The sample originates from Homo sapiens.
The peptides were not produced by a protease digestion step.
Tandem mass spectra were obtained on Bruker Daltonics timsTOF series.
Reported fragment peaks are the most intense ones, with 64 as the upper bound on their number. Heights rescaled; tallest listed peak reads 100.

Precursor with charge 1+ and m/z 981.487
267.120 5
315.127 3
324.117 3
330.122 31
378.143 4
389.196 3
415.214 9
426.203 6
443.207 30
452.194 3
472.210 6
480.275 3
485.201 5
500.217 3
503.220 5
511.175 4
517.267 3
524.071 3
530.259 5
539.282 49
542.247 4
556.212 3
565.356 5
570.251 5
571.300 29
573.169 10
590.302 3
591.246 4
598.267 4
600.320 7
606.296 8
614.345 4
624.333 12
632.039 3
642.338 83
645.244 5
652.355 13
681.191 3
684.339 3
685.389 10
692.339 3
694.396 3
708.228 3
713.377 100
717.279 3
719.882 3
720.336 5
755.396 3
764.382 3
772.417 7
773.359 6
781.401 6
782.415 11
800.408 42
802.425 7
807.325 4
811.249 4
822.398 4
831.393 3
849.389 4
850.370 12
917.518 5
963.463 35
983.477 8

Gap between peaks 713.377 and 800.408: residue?
The gap amounts to 87.031; the matching residue is serine (S) at residue mass 87.032.

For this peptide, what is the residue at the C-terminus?
The residue is tyrosine (Y).

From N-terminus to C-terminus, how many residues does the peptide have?
Residue count: 9.

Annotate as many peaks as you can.
y5 (539.28), y6 (652.36), y7 (781.40), b3 (330.12), b4 (443.21), b5 (571.30), b6 (642.34), b7 (713.38), b8 (800.41), y7-NH3 (764.38), b6-H2O (624.33), a4 (415.21), a6 (614.35), a7 (685.39), a8 (772.42), prec-H2O (963.46)

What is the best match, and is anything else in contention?
AEEIKAASY
Estimated probability: 99%

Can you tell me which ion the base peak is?
mz=713.377; ion=b7; description=the first 7 residues (AEEIKAA), charge 1+

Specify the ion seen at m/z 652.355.
mz=652.355; ion=y6; description=the last 6 residues (IKAASY), charge 1+

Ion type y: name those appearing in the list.
y5, y6 and y7.